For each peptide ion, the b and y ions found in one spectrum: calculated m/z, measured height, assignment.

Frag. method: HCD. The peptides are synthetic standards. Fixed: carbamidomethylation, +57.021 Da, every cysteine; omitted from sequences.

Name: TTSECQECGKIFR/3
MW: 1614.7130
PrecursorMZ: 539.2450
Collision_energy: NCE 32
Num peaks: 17
203.1026 31 b2
310.6976 2 y5++
322.1874 21 y2
390.7129 9 y6++
435.2714 23 y3
455.2342 5 y7++
519.2635 11 y8++
563.3664 5 y4
599.2788 76 y9++
620.3879 21 y5
663.8001 26 y10++
707.3161 100 y11++
757.8400 13 y12++
780.4185 27 y6
909.4611 25 y7
1037.5197 13 y8
1197.5503 8 y9

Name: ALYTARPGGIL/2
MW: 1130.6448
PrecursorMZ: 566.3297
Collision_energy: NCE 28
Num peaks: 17
132.1019 11 y1
185.1284 30 b2
245.1860 1 y2
348.1918 6 b3
449.2395 5 b4
456.2816 15 y5
474.2691 11 y9++
500.7823 2 b10++
530.8111 2 y10++
612.3828 10 y6
676.3777 16 b6
683.4199 41 y7
784.4676 76 y8
887.4734 8 b9
947.5309 100 y9
1000.5574 9 b10
1060.6150 1 y10

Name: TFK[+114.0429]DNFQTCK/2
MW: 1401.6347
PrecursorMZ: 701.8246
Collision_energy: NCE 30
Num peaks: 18
147.1128 13 y1
249.1234 16 b2
307.1435 36 y2
408.1911 50 y3
491.2613 39 b3
536.2497 18 y4
577.7666 68 y8++
606.2882 5 b4
651.3008 29 y9++
683.3181 18 y5
720.3311 3 b5
797.3610 33 y6
867.3995 6 b6
912.3880 100 y7
995.4581 3 b7
1096.5059 3 b8
1154.5259 69 y8
1301.5942 3 y9

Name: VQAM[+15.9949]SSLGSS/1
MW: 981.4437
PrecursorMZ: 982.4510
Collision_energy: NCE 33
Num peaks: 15
193.0819 3 y2
228.1343 65 b2
250.1034 4 y3
299.1714 100 b3
363.1874 5 y4
446.2068 37 b4
450.2195 4 y5
533.2388 9 b5
537.2515 5 y6
620.2708 8 b6
684.2869 4 y7
733.3549 4 b7
755.3240 5 y8
790.3763 3 b8
877.4084 1 b9

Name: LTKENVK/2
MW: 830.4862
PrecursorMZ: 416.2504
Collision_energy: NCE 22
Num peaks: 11
147.1128 18 y1
215.1390 40 b2
246.1812 3 y2
309.1845 31 y5++
359.7083 81 y6++
472.2766 4 b4
489.2667 25 y4
586.3195 3 b5
617.3617 100 y5
685.3879 14 b6
718.4094 61 y6

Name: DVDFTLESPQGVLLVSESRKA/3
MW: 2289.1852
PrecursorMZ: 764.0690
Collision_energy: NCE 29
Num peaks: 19
215.1026 47 b2
218.1499 9 y2
330.1296 78 b3
461.2831 9 y4
477.1980 12 b4
578.2457 16 b5
590.3256 9 y5
677.3577 34 y6
692.4014 97 y13++
735.9174 97 y14++
776.4261 22 y7
800.4387 97 y15++
856.9807 88 y16++
889.5101 16 y8
907.5045 100 y17++
981.0388 22 y18++
1002.5942 22 y9
1038.5522 34 y19++
1158.6841 12 y11

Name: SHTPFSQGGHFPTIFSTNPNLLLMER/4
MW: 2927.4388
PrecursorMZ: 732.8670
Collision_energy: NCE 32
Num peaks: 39
175.1190 17 y1
212.1030 32 b4++
225.0982 91 b2
304.1616 8 y2
326.1459 77 b3
331.1887 1 y5++
435.2020 30 y3
450.2039 2 b9++
493.2786 52 y8++
518.7334 10 b10++
547.9318 1 b15+++
548.2861 70 y4
550.3000 4 y9++
570.2671 6 b5
592.2676 15 b11++
640.7940 3 b12++
657.2991 2 b6
661.3702 72 y5
691.3178 35 b13++
747.8599 54 b14++
756.6993 2 b21+++
774.4542 46 y6
785.3577 3 b7
821.3940 24 b15++
842.3792 2 b8
864.9101 7 b16++
888.4971 27 y7
915.4339 4 b17++
972.4554 11 b18++
985.5499 100 y8
1036.4595 5 b10
1072.5515 1 y19++
1078.0032 2 b20++
1099.5929 12 y9
1183.5280 13 b11
1200.6405 3 y10
1253.6310 1 y22++
1287.6726 2 y11
1494.7124 1 b14

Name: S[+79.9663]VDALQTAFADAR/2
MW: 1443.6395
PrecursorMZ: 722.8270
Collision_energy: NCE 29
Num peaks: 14
175.1190 9 y1
246.1561 33 y2
267.0740 6 b2
361.1830 7 y3
382.1010 19 b3
432.2201 13 y4
453.1381 22 b4
579.2885 34 y5
650.3256 36 y6
751.3734 84 y7
879.4319 100 y8
992.5160 50 y9
1063.5531 29 y10
1178.5801 14 y11

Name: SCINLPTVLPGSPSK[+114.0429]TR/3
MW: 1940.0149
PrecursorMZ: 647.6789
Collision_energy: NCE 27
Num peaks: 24
175.1190 1 y1
248.0699 16 b2
351.6983 5 y5++
361.1540 4 b3
395.2143 2 y6++
472.2514 58 y8++
475.1969 6 b4
528.7935 9 y9++
588.2810 15 b5
605.3365 2 y4
677.3779 22 y12++
702.3893 18 y5
733.9199 4 y13++
786.3815 5 b7
789.4213 5 y6
790.9414 2 y14++
846.4428 12 y7
885.4499 15 b8
943.4955 100 y8
998.5339 5 b9
1056.5796 10 y9
1155.6481 2 y10
1256.6957 1 y11
1353.7485 3 y12

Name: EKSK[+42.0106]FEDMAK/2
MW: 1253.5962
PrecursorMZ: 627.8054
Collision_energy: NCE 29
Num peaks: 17
147.1128 51 y1
218.1499 37 y2
258.1448 26 b2
345.1768 3 b3
349.1904 41 y3
464.2173 19 y4
515.2824 3 b4
563.2841 36 y9++
593.2599 21 y5
662.3508 3 b5
740.3284 45 y6
791.3934 3 b6
906.4203 22 b7
910.4339 18 y7
997.4659 100 y8
1037.4608 10 b8
1108.4979 10 b9

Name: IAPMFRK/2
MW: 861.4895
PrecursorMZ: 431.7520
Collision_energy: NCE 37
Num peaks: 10
147.1128 7 y1
185.1284 17 b2
291.1650 2 y4++
303.2139 3 y2
339.6914 57 y5++
375.2100 2 y6++
450.2823 47 y3
581.3228 100 y4
678.3755 72 y5
749.4127 13 y6

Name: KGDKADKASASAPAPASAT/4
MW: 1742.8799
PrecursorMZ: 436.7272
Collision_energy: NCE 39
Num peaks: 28
120.0655 100 y1
186.1237 6 b2
191.1026 12 y2
301.1506 16 b3
308.1585 1 b6++
377.5315 2 b12+++
407.7245 7 b8++
409.8824 2 b13+++
429.2456 13 b4
446.2245 8 y5
451.2405 7 b9++
486.7591 13 b10++
500.2827 9 b5
517.2617 3 y6
530.2751 8 b11++
539.2689 2 y18+++
565.7936 34 b12++
614.3144 12 y7
615.3097 15 b6
649.8386 15 b14++
685.3515 1 y8
743.4046 4 b7
814.4418 8 b8
901.4738 5 b9
972.5109 6 b10
1059.5430 2 b11
1130.5801 6 b12
1298.6699 1 b14